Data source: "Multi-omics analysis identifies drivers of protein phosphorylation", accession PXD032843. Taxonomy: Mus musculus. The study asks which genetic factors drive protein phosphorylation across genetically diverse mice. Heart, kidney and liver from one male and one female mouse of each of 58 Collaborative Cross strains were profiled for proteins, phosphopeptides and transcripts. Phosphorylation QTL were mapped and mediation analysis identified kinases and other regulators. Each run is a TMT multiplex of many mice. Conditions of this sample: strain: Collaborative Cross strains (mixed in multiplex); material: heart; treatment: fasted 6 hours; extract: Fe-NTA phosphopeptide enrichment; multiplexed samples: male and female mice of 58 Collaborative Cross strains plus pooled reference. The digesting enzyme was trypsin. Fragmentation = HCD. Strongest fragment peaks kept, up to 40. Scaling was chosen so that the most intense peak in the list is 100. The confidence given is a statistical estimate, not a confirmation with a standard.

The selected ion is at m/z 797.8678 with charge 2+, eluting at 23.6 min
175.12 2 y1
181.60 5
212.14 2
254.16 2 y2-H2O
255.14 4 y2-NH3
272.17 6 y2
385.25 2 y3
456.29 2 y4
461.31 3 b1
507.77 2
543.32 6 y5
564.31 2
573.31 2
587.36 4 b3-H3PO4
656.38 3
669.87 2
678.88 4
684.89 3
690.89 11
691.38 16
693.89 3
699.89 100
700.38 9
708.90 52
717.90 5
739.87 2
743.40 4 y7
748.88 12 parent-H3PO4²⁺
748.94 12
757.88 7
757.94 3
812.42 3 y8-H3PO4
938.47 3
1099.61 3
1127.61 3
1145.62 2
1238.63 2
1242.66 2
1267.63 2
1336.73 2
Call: (tmtpro)-RGS(ph)S(ph)AESALPR [90%]
Mods: a TMTpro tag on the N-terminus, phosphorylation on S3 and phosphorylation on S4; Formula: C53[13C]7H106N18[15N]2O26P2; Theoretical neutral mass: 1593.7238 Da; From protein: Striated muscle-specific serine/threonine-protein kinase (Speg, Q62407); Position in protein: 2017-2027; Taxon: Mus musculus; Measured neutral mass: 1593.721 Da; Residues the ladder does not order: G2-S4, A5-E6